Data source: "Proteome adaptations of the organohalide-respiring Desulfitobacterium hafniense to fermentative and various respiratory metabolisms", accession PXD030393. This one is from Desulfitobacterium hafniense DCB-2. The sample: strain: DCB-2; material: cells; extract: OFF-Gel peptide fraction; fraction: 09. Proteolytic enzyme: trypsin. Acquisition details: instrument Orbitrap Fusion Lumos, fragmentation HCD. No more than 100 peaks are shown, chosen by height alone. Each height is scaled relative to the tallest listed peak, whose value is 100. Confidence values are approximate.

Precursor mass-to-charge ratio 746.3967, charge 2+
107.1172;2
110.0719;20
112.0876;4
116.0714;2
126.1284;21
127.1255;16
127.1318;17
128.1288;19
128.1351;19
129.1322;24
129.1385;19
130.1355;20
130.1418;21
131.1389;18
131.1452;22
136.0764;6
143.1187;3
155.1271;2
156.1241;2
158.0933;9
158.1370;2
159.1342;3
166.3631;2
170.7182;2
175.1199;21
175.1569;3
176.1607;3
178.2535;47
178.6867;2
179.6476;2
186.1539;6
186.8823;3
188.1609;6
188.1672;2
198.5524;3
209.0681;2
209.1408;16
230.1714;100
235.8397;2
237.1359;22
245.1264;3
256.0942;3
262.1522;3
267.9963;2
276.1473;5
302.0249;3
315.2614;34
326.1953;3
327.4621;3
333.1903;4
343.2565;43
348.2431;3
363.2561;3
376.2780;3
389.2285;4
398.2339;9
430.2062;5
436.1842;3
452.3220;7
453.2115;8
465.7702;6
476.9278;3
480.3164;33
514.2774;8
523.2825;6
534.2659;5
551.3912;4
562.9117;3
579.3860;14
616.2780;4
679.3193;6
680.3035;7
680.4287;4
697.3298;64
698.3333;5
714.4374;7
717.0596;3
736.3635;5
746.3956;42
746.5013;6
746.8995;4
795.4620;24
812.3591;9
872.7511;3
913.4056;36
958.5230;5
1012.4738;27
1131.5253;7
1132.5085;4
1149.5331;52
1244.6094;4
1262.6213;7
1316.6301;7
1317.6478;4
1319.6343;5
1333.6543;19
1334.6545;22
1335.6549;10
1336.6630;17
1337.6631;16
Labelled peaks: 175.1199 is y1 +R, 262.1522 is y2 +S, 333.1903 is y3 +A, 534.2659 is y5 +SN, 697.3298 is y6 +Y, 812.3591 is y7 +D, 913.4056 is y8 +T, 1012.4738 is y9 +V, 1149.5331 is y10 +H, 343.2565 is b1 +(tmt)-I, 480.3164 is b2 +H, 579.3860 is b3 +V, 680.4287 is b4 +T, 795.4620 is b5 +D, 398.2339 is b5++, 958.5230 is b6 +Y, 523.2825 is b7++ +S, 158.0933 is y1-NH3, 245.1264 is y2-NH3, 430.2062 is y4-NH3, 679.3193 is y6-H2O, 680.3035 is y6-NH3, 1131.5253 is y10-H2O, 1132.5085 is y10-NH3, 389.2285 is b5-H2O++, 514.2774 is b7-H2O++, 315.2614 is a1, 452.3220 is a2, 551.3912 is a3, 746.3956 is precursor++, 209.1408 is int. HV-CO, 237.1359 is int. HV, 436.1842 is int. YSNA, 453.2115 is int. HVTD, 110.0719 is H immonium, 112.0876 is R-NH3 immonium, 136.0764 is Y immonium, 230.1714 is whole tag, 126.1284 is tag reporter, 127.1255 is tag reporter, 127.1318 is tag reporter, 128.1288 is tag reporter, 128.1351 is tag reporter, 129.1322 is tag reporter, 129.1385 is tag reporter, 130.1355 is tag reporter, 130.1418 is tag reporter, 131.1389 is tag reporter, 131.1452 is tag reporter, 698.3333 is y6 M+1, 746.8995 is precursor++ M+1
Possible peptides:
  (tmt)-IHVTDYSNASR | 0.99
Monoisotopic mass: 1490.7680 Da; Error: +7.2 ppm; Matched intensity: 76%; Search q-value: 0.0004; Protein match: Glycerol kinase (glpK, B8FXS7); Protein positions: 177-187; Taxon: Desulfitobacterium hafniense; Measured neutral mass: 1490.779 Da